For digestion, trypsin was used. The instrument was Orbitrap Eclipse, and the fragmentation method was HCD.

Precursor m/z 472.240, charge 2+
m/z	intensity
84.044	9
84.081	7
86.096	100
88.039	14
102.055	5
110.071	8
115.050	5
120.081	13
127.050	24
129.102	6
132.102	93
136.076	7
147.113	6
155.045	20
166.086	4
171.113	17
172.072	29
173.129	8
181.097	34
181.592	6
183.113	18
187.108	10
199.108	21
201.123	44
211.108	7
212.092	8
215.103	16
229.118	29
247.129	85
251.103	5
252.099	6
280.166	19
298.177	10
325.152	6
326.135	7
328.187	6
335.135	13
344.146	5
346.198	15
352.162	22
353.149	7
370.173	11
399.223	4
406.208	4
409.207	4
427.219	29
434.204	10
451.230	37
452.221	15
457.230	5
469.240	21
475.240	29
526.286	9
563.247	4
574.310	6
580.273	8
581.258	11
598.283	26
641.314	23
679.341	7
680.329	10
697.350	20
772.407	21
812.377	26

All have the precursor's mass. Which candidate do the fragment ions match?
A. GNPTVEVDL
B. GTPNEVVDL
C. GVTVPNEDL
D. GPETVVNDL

Answer: A

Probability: 99%
Labelled peaks:
imm. E-H2O 84.044
imm. L/I 86.096
imm. D 88.039
imm. E 102.055
y1 132.102
b2-NH3 155.045
int PT-CO 171.113
b2 172.072
int TV-CO 173.129
int PT-H2O 181.097
int TV-H2O 183.113
int VD-CO 187.108
int PT 199.108
int TV 201.123
int VD 215.103
y2-H2O 229.118
y2 247.129
b3-NH3 252.099
int PTV-H2O 280.166
int PTV 298.177
int EVD-H2O 326.135
y3-H2O 328.187
int EVD 344.146
y3 346.198
b4-H2O 352.162
b4-NH3 353.149
b4 370.173
int PTVE 427.219
b5-H2O 451.230
y4-H2O 457.230
b5 469.240
y4 475.240
int PTVEV 526.286
y5 574.310
b6-H2O 580.273
b6-NH3 581.258
b6 598.283
int PTVEVD 641.314
b7-H2O 679.341
b7-NH3 680.329
b7 697.350
y7 772.407
b8 812.377